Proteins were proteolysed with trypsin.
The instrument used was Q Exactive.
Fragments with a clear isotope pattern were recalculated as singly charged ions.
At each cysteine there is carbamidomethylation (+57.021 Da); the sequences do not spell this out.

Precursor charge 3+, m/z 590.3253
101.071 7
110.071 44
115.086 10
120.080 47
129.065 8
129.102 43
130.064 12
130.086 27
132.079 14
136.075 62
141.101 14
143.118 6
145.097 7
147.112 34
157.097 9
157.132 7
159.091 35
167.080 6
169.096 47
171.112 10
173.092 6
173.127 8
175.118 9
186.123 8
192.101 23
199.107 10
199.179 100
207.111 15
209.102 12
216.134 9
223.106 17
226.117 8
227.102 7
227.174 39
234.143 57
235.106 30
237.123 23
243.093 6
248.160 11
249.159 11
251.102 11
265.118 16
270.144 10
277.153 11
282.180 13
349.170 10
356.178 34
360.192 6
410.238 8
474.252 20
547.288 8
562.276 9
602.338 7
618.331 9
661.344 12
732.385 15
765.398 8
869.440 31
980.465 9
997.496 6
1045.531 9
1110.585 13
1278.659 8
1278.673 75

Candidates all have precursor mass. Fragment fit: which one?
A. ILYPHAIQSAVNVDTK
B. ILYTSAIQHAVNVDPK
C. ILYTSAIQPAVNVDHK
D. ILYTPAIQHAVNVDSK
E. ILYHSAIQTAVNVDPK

D

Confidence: 99%
Peak assignments: a2+ = 199.179, y12+ = 1278.673, Y immonium = 136.075, y2+ = 234.143, internal PA = 169.096, H immonium = 110.071, y1-H2O+ = 129.102, b2+ = 227.174, y1+ = 147.112, y8+ = 869.440, y1-NH3+ = 130.086, internal YT-CO = 237.123, internal YT = 265.118, y7+ = 732.385, internal PA-CO = 141.101, internal PAI = 282.180, y10+ = 1110.585, internal HA = 209.102, y6+ = 661.344, internal LY = 277.153, internal LY-CO = 249.159, internal TPA = 270.144, y3+ = 349.170, internal TP = 199.107, internal AV = 171.112, y5+ = 562.276, y9-NH3+ = 980.465, internal PAIQHA = 618.331, y2-H2O+ = 216.134, y10-NH3++ = 547.288, internal PAIQ = 410.238, Q immonium = 101.071, internal AV-CO = 143.118, y9+ = 997.496